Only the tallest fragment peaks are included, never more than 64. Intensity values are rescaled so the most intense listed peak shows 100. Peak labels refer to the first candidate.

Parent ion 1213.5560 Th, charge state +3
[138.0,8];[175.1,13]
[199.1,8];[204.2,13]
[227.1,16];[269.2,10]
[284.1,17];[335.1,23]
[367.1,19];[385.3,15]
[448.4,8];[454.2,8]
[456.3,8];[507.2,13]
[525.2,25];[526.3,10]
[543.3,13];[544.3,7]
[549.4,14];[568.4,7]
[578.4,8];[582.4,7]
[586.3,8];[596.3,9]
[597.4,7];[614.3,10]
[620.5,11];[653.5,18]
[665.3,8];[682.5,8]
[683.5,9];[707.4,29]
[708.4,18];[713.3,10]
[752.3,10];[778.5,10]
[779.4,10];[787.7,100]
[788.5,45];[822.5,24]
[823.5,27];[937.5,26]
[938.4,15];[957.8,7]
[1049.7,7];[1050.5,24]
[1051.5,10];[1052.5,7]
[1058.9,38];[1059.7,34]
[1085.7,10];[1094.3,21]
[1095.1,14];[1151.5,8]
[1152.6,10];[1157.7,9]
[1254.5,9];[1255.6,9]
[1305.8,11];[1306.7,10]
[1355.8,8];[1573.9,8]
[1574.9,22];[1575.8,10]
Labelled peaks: y_1 at 175.1 | y_2 at 335.1 | y_3 at 448.4 | b_5 at 456.3 | y_4 at 549.4 | b_7-H3PO4 at 582.4 | y_5 at 620.5 | y_12++ at 653.5 | b_8-H3PO4 at 683.5 | y_6 at 707.4 | y_16++ at 787.7 | y_7 at 822.5 | y_8 at 937.5 | y_8 M+1 at 938.4 | y_22-H2O++ at 1049.7 | y_9 at 1050.5 | y_9 M+1 at 1051.5 | y_22++ at 1058.9 | y_23++ at 1094.3 | y_10 at 1151.5 | b_13 at 1254.5 | b_14-H3PO4 at 1255.6 | y_12 or y_27-NH3++ at 1305.8 | y_16 at 1573.9
Potential peptides:
1) LASPSGS(+79.97)TSSGLEVVAPEGTSAPGGGPGTLDDSATIC(+57.02)R, unlikely, 20%
2) LAS(+79.97)PSGSTSSGLEVVAPEGTSAPGGGPGTLDDSATIC(+57.02)R, unlikely, 20%
3) LASPSGSTSS(+79.97)GLEVVAPEGTSAPGGGPGTLDDSATIC(+57.02)R, unlikely, 20%
4) LASPSGSTS(+79.97)SGLEVVAPEGTSAPGGGPGTLDDSATIC(+57.02)R, unlikely, 20%
Too few site-determining ions to place the modification firmly.

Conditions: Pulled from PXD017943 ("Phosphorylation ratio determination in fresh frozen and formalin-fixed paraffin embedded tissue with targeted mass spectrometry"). Biological source: Homo sapiens. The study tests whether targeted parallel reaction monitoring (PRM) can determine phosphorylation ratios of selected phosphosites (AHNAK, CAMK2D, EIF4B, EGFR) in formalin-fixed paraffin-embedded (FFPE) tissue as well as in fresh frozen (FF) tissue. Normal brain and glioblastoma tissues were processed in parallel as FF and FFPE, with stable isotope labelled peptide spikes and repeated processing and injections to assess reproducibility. Sample conditions: material: formalin-fixed paraffin-embedded brain tissue; clinical group: glioblastoma multiforme. Instrument for these spectra: Orbitrap Fusion Lumos. MS2 resolution: low (0.5 m/z tolerance).